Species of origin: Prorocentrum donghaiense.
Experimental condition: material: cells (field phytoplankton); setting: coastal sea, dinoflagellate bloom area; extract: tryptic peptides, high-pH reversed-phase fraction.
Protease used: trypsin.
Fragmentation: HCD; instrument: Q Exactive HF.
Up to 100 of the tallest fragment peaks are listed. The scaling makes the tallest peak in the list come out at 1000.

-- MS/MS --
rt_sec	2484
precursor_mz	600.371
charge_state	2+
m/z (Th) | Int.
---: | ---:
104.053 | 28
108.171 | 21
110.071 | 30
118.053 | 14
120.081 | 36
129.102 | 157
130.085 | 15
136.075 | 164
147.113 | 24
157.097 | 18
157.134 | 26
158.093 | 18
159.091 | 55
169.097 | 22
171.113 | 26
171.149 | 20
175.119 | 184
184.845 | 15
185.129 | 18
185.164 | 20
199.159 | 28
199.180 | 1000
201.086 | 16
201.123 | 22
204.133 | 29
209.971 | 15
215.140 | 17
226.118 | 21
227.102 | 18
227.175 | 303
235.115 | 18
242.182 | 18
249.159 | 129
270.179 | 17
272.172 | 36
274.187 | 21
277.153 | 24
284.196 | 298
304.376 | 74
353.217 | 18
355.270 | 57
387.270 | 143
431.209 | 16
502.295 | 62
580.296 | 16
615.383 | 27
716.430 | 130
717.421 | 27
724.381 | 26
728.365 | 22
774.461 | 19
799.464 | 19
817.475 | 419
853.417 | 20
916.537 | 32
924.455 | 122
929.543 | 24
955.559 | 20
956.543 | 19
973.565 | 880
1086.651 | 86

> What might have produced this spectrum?
IIGVTTLDIVR [high]

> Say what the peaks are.
y(1): 175.119
y(2): 274.187
y(3): 387.270
y(4): 502.295
y(5): 615.383
y(6): 716.430
y(7): 817.475
y(8): 916.537
y(9): 973.565
y(10): 1086.651
b(2): 227.175
b(3): 284.196
y(1)-NH3: 158.093
y(7)-H2O: 799.464
y(9)-H2O: 955.559
y(9)-NH3: 956.543
a(2): 199.180
GV-CO internal: 129.102
GV internal: 157.097
IG internal: 171.113
VT internal: 201.123
TL internal: 215.140
IGV internal: 270.179
TTLD internal: 431.209

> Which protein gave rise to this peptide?
malate dehydrogenase (PCOR1329_LOCUS67724, A0ABN9WIN2, Prorocentrum cordatum), residues 240 to 250.